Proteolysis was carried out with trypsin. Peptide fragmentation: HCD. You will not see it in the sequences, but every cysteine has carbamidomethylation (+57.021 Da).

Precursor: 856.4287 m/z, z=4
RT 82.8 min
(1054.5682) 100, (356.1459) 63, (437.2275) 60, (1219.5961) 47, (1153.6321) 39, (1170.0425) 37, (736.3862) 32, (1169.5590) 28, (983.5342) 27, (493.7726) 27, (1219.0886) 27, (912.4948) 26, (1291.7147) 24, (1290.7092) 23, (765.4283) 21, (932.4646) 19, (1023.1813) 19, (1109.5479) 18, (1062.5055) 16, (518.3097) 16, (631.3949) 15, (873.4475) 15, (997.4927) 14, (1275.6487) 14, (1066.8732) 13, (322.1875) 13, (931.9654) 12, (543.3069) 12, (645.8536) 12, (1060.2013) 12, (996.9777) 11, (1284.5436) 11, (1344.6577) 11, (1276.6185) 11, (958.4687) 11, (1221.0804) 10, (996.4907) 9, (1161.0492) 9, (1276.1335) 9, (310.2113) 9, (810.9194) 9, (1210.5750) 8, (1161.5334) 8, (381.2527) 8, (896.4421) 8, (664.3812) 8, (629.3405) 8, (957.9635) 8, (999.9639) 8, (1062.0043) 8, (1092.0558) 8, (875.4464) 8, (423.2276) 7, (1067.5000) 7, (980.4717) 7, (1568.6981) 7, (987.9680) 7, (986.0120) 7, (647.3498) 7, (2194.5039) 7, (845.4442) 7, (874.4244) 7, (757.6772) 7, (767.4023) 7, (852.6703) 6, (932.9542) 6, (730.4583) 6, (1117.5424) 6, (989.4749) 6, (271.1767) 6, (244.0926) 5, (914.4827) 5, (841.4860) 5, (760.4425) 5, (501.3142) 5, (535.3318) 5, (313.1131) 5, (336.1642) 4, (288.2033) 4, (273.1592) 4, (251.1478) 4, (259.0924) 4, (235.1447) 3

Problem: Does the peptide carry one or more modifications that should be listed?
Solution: No, none.

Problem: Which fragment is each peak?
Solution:
  288.2033 y2+
  501.3142 y4+
  664.3812 y5+
  765.4283 y6+
  912.4948 y7+
  983.5342 y8+
  1054.5682 y9+
  1153.6321 y10+
  1290.7092 y11+
  645.8536 y11++
  931.9654 y16++
  996.4907 y17++
  1062.0043 y18++
  1169.5590 y20++
  1219.0886 y21++
  896.4421 y23+++
  1023.1813 y27+++
  356.1459 b3+
  736.3862 b7+
  873.4475 b8+
  437.2275 b8++
  493.7726 b9++
  543.3069 b10++
  271.1767 y2-NH3+
  987.9680 y17-NH3++
  1161.0492 y20-NH3++
  1210.5750 y21-NH3++
  647.3498 b6-H2O+
  244.0926 int EN
  259.0924 int EE
  310.2113 int PVL
  322.1875 int LAH
  381.2527 int PVLA
  518.3097 int PVLAH
  631.3949 int PVLAHI
  932.4646 y16++ 13C
  1062.5055 y18++ 13C
  1219.5961 y21++ 13C
  1291.7147 y11+ 13C

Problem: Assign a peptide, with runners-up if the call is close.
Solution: PEEPVLAHIVSQMENESNQHVAAFTYNVLR (prob. 99%)

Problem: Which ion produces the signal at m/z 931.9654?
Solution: m/z 931.9654 is assigned as y16++, that is, the last 16 residues (NESNQHVAAFTYNVLR), charge 2+.